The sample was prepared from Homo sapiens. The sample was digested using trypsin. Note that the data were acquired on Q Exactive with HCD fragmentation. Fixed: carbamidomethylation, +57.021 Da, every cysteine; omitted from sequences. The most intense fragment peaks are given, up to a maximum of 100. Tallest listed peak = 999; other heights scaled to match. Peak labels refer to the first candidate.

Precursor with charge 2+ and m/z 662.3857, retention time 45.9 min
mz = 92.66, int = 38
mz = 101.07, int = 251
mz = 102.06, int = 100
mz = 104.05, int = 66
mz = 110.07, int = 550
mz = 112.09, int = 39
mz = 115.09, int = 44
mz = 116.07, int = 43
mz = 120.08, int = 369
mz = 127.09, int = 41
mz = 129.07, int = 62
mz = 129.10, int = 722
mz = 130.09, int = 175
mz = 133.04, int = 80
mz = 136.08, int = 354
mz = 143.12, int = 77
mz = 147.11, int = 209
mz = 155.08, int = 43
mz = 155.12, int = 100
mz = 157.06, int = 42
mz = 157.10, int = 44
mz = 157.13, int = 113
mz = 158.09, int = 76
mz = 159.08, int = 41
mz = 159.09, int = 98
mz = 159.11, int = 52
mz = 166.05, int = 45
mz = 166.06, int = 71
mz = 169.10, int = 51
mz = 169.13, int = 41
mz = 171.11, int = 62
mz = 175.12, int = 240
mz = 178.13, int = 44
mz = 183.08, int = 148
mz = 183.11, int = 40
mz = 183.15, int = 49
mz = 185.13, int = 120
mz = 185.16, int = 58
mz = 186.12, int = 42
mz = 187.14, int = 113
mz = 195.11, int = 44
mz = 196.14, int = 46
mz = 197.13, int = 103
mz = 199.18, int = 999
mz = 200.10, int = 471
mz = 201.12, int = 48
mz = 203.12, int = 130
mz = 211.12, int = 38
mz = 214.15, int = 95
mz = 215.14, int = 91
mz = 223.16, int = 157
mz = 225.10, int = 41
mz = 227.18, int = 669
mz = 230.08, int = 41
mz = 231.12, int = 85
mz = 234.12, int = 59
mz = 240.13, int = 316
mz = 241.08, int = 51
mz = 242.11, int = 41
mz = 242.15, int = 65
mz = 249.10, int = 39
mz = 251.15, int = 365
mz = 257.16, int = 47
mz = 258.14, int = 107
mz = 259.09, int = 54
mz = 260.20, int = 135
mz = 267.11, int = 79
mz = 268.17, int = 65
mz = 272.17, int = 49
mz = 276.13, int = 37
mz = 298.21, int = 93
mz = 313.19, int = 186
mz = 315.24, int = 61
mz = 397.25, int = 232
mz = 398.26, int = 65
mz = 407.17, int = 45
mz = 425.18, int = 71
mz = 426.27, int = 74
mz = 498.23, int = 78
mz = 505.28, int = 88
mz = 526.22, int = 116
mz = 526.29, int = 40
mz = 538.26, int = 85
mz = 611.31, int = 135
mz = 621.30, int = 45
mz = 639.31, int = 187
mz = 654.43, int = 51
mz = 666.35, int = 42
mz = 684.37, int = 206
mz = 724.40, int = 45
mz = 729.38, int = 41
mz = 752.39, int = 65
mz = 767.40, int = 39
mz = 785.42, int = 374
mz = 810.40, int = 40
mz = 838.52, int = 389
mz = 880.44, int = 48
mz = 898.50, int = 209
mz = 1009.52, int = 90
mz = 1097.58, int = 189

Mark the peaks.
a(2) (199.18); y(1)-H2O (129.10); b(2) (227.18); H immonium (110.07); y(7) (785.42); Q immonium (101.07); y(3) (397.25); y(1) (147.11); y(8) (898.50); y(6) (684.37); y(10) (1097.58); internal LAQ (313.19); y(1)-NH3 (130.09); y(2) (260.20); E immonium (102.06); b(3) (298.21); y(9)-NH3 (1009.52); y(9)-NH3^2+ (505.28); b(4) (426.27); internal GTEH (425.18); y(6)-H2O (666.35); y(4) (526.29); y(7)-H2O (767.40)

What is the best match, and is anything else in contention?
ILAQITGTEHLK
Assignment confidence: very strong, 99%
Alternatives: none close

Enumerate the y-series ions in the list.
y1, y2, y3, y4, y6, y7, y8 and y10.

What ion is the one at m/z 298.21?
mz=298.21; ion=b(3); description=the first 3 residues (ILA), charge 1+